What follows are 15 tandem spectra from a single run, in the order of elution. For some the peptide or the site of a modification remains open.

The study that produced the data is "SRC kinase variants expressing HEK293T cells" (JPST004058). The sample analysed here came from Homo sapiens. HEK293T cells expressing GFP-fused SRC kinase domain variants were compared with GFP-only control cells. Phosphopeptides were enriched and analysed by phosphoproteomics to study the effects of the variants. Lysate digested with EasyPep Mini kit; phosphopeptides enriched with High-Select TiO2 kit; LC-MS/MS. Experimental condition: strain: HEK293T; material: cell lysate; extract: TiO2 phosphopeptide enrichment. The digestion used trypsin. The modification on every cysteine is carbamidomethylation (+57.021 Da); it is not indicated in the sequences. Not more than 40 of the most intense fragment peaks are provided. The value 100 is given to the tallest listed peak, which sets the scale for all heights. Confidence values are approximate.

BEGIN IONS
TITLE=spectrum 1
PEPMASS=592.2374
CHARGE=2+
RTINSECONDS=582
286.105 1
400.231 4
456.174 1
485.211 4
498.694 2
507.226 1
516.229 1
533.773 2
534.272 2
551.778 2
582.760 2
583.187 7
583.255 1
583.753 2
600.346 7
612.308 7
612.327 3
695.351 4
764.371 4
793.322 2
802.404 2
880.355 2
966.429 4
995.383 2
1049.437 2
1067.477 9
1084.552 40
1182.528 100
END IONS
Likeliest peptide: TSDST[Phospho]PDPQR 90%
Mods: phosphorylation on T5 | Bond coverage: 5 of 9 | Precursor neutral mass: 1182.460 Da | Order not shown by the fragments: T1-S2, P6-D7, P8-R10
Fragment ions: y5 (612.308); y6-H3PO4 (695.351); y3 (400.231); y8 (995.383); y7 (880.355); y6 (793.322); b3-H2O (286.105)

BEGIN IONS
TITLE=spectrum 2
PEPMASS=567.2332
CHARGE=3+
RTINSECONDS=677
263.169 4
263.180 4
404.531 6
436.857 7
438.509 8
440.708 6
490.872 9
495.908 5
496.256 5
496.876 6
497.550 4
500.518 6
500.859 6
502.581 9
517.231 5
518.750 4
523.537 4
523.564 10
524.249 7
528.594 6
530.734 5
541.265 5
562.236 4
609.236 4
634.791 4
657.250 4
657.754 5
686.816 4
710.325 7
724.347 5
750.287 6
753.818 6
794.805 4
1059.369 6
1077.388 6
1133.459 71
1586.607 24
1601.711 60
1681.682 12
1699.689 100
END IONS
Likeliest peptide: LSGEHS[Phospho]ESST[Phospho]PRPR 40%; LSGEHS[Phospho]ES[Phospho]STPRPR 25%; LSGEHS[Phospho]ESS[Phospho]TPRPR 20%
Localization is not certain.
Precursor neutral mass: 1698.678 Da
Fragment ions, assuming the first: precursor (1699.689); y13 (1586.607); b5 (524.249); y12^2 (750.287); b10-H3PO4 (1077.388); y7^2 (440.708); y10^2 isotope (657.754); a5 (496.256); y10^2 (657.250); y4^2 (263.169)

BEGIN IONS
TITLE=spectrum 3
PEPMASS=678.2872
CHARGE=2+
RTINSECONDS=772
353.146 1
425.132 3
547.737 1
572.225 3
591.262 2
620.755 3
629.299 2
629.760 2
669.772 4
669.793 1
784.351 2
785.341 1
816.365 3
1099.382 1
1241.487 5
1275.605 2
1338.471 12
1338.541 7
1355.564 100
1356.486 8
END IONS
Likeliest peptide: NFGGHRDY[Phospho]GPR 60%
Precursor neutral mass: 1354.560 Da
Fragment ions: precursor (1355.564); precursor-NH3^2 (669.772); y4 (572.225); precursor-H3PO4^2 (629.299); b7 (784.351); y9^2 (547.737)

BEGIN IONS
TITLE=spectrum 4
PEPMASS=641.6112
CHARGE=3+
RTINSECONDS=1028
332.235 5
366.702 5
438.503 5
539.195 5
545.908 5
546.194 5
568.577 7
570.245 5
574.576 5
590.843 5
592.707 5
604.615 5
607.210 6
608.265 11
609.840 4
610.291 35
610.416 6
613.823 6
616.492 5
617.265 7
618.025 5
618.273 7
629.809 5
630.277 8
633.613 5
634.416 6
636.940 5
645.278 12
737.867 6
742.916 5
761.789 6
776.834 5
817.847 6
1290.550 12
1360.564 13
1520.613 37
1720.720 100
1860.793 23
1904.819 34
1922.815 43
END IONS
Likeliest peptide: TTSLCAGPSASKNEY[Phospho]EK 80%; TTSLCAGPSAS[Phospho]KNEYEK 5%
Localization is not certain.
Precursor neutral mass: 1921.812 Da
Fragment ions, assuming the first: y15 (1720.720); precursor (1922.815); y13 (1520.613); y12 (1360.564); y11^2 (645.278)

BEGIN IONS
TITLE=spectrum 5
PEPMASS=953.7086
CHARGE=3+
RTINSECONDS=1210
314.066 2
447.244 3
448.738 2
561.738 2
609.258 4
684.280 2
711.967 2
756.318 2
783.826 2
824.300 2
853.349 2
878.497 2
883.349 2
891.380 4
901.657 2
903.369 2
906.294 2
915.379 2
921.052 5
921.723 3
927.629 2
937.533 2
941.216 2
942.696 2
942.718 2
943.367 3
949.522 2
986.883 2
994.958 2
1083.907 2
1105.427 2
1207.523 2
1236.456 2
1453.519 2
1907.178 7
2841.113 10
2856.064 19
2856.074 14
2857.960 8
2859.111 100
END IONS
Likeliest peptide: ETDS[Phospho]LSDEVTHNSNQNNSNCSSPSR 15%; ETDSLS[Phospho]DEVTHNSNQNNSNCSSPSR 15%; ETDSLSDEVTHNS[Phospho]NQNNSNCSSPSR 10%; ET[Phospho]DSLSDEVTHNSNQNNSNCSSPSR 5%
Localization is not certain.
Precursor neutral mass: 2858.104 Da
Fragment ions, assuming the first: precursor (2859.111); precursor-H3PO4^3 (921.052); b14-H3PO4^2 (756.318); y10-NH3 (1105.427); y10^2 (561.738); b19^2 (1083.907)

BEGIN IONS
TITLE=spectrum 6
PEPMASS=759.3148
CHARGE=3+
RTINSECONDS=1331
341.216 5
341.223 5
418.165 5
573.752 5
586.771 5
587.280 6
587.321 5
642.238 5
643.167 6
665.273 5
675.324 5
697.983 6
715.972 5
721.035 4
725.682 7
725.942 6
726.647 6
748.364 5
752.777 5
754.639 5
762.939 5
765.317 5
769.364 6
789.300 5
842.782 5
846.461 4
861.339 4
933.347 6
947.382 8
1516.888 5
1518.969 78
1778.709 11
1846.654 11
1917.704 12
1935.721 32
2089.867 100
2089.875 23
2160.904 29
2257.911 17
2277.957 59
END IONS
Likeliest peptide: DAPVDHLGTEHCY[Phospho]DSSAPPK 85%
Mods: phosphorylation on Y13 | Bond coverage: 7 of 19 | Precursor neutral mass: 2274.923 Da | Order not shown by the fragments: P3-V4, H6-L7, G8-H11, C12-A17, P18-K20
Fragment ions: y18 (2089.867); b17 (1935.721); y19 (2160.904); b17-H2O (1917.704); y15 (1778.709); y16^2 (947.382); b7 (748.364); b11^2 (586.771); y3 (341.216)

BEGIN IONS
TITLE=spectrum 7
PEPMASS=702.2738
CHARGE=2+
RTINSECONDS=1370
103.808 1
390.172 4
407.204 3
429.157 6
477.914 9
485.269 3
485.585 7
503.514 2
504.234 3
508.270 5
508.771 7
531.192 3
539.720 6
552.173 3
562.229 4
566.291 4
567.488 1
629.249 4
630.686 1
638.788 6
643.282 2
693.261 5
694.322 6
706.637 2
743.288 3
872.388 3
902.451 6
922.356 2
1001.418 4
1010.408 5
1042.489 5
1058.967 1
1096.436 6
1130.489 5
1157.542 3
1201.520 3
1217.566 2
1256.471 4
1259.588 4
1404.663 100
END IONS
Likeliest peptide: FCSSSCITAY[Phospho]K 90%
Mods: phosphorylation on Y10 | Bond coverage: 4 of 10 | Precursor neutral mass: 1402.533 Da | Order not shown by the fragments: S5-I7, T8-K11
Fragment ions: y9-H2O^2 (539.720); y9 (1096.436); precursor-H2O^2 (693.261); y10 (1256.471); y4 (562.229); y7 (922.356)

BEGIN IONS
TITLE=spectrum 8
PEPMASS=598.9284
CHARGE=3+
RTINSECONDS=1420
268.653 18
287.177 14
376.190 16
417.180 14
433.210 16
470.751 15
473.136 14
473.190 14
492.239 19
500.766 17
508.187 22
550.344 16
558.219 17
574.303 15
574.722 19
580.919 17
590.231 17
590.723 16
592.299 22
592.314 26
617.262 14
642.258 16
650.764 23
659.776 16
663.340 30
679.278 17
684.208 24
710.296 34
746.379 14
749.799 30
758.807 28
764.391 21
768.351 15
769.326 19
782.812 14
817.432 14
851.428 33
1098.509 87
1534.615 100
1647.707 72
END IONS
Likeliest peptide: FLDTSHY[Phospho]STAGSSSVR 95%
Mods: phosphorylation on Y7 | Bond coverage: 8 of 15 | Precursor neutral mass: 1793.763 Da | Order not shown by the fragments: S5-Y7, G11-R16
Fragment ions: y14 (1534.615); y15 (1647.707); y13^2 (710.296); y9 (851.428); y7 (663.340); y14-H2O^2 (758.807); y12-H2O^2 (650.764); y6 (592.299); y8 (764.391); y12^2 (659.776); b3 (376.190); y6-H2O (574.303); y8-H2O (746.379)

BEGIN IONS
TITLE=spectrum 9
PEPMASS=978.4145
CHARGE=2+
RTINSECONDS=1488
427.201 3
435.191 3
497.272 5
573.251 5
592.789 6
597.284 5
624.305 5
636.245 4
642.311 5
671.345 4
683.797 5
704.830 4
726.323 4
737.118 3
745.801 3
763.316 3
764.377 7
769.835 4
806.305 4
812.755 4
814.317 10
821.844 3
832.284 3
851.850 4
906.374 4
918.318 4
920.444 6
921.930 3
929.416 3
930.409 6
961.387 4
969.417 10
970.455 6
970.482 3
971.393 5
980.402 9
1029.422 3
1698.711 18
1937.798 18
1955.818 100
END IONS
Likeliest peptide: QEPLEEDS[Phospho]PSSSSAGLDK 45%; QEPLEEDSPS[Phospho]SSSAGLDK 10%
Localization is not certain.
Precursor neutral mass: 1954.814 Da
Fragment ions, assuming the first: precursor (1955.818); y16 (1698.711); precursor-H2O^2 (969.417); y8 (764.377); b5 (597.284); b6 (726.323); precursor-H3PO4^2 (929.416)

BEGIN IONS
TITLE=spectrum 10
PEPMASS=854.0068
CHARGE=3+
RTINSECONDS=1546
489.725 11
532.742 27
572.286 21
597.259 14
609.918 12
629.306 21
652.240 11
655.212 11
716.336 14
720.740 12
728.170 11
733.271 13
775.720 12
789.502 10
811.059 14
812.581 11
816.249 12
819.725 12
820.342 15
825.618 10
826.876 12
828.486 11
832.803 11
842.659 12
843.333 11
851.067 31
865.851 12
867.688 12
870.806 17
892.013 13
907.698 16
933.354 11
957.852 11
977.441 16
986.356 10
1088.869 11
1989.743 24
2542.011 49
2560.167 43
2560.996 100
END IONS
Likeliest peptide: QDHPSSMGVY[Phospho]GQESGGFSGPGENR 60%; QDHPS[Phospho]SMGVYGQESGGFSGPGENR 10%; QDHPSSMGVYGQES[Phospho]GGFSGPGENR 10%; QDHPSS[Phospho]MGVYGQESGGFSGPGENR 5%
Localization is not certain.
Precursor neutral mass: 2558.999 Da
Fragment ions, assuming the first: y11^2 (532.742); y5 (572.286); y6 (629.306); y10 (977.441); y7 (716.336); y12^2 (597.259); b18-NH3^2 (957.852); b19-NH3^2 (986.356)

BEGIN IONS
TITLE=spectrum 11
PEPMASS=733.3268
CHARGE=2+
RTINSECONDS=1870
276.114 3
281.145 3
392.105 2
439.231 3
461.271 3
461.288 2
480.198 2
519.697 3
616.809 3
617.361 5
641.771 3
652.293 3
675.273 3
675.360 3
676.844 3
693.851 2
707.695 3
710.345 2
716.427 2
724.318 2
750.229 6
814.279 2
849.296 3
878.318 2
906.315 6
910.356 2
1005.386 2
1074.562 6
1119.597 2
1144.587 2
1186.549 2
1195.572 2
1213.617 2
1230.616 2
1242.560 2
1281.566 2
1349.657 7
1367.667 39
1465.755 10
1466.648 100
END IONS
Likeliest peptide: HSS[Phospho]WGDVGVGGSLK 50%; HS[Phospho]SWGDVGVGGSLK 40%
Localization is not certain.
Precursor neutral mass: 1464.639 Da
Fragment ions, assuming the first: b6 (750.229); y11 (1074.562); b8 (906.315); y7 (617.361); y5 (461.271); b7 (849.296); b9 (1005.386); b4-H3PO4 (480.198); a8 (878.318); y13-H3PO4 (1230.616); y8 (716.427); precursor-H2O^2 (724.318)

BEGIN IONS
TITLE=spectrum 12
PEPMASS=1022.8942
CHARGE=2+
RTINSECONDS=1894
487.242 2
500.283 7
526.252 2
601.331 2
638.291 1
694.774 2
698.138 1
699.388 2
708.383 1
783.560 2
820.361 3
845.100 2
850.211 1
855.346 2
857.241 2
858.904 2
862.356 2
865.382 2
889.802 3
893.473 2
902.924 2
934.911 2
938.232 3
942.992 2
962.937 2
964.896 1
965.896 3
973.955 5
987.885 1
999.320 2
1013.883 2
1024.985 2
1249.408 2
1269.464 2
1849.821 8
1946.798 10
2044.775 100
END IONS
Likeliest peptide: M[Oxidation]S[Phospho]CFSRPSMS[Phospho]PTPLDR 35%; MS[Phospho]CFSRPSM[Oxidation]S[Phospho]PTPLDR 20%; M[Oxidation]SCFS[Phospho]RPSMS[Phospho]PTPLDR 15%; M[Oxidation]SCFSRPS[Phospho]MS[Phospho]PTPLDR 10%
Localization is not certain.
Precursor neutral mass: 2043.774 Da
Fragment ions, assuming the first: precursor (2044.775); y4 (500.283); y7 (865.382); precursor-H2O^2 (1013.883); y5 (601.331); b10-H3PO4 (1249.408)

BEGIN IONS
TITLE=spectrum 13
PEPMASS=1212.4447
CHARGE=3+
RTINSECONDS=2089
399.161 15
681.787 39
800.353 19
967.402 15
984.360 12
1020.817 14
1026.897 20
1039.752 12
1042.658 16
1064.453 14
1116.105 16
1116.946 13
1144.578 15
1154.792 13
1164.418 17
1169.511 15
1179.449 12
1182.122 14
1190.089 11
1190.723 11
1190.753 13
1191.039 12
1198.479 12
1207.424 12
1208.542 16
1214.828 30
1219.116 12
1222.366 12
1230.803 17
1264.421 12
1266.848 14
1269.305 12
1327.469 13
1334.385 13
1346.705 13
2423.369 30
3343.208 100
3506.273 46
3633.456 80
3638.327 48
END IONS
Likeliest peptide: no reliable match
Precursor neutral mass: 3634.312 Da

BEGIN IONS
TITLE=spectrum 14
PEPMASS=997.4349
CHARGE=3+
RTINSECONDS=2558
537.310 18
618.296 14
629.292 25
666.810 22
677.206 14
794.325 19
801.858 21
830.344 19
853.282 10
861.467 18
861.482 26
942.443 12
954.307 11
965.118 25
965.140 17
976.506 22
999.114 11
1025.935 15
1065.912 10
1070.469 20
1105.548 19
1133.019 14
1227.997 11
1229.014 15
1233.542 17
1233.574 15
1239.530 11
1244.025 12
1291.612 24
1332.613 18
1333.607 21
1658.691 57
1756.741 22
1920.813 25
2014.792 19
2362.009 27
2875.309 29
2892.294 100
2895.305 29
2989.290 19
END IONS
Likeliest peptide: NLTANDPSQEYVAS[Phospho]EGEEDPEVEFLK 90%
Mods: phosphorylation on S14 | Bond coverage: 10 of 25 | Precursor neutral mass: 2989.283 Da | Order not shown by the fragments: N1-D6, P7-E10, S14-E15, P20-K26
Fragment ions: y14 (1658.691); y20 (2362.009); b6 (629.292); y16 (1920.813); y11 (1291.612); b16 (1756.741); y8 (976.506); b12 isotope (1333.607); b10 (1070.469); b18 (2014.792); y13^2 (794.325); y9 (1105.548); y7 (861.467); b12 (1332.613); b11 (1233.542)

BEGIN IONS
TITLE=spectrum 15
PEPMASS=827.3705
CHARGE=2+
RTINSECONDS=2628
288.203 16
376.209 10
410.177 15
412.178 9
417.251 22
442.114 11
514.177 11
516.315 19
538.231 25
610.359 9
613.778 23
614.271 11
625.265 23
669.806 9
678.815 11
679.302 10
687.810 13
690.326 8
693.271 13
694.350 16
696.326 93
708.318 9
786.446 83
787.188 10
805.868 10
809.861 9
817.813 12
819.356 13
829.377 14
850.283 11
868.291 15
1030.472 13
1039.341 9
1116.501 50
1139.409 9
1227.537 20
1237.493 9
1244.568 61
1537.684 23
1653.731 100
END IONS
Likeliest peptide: DFFQSY[Phospho]GNVVELR 99%
Mods: phosphorylation on Y6 | Bond coverage: 8 of 12 | Precursor neutral mass: 1652.726 Da | Order not shown by the fragments: D1-F2, G7-V9, L12-R13
Fragment ions: precursor (1653.731); y11^2 (696.326); y7 (786.446); y10 (1244.568); y9 (1116.501); b4 (538.231); b5 (625.265); y10-H2O^2 (613.778); y3 (417.251); y10-NH3 (1227.537); y4 (516.315); y2 (288.203); b3 (410.177); b6 (868.291); y11-NH3^2 (687.810); b6-H2O (850.283); y10-NH3^2 (614.271); b10 (1237.493)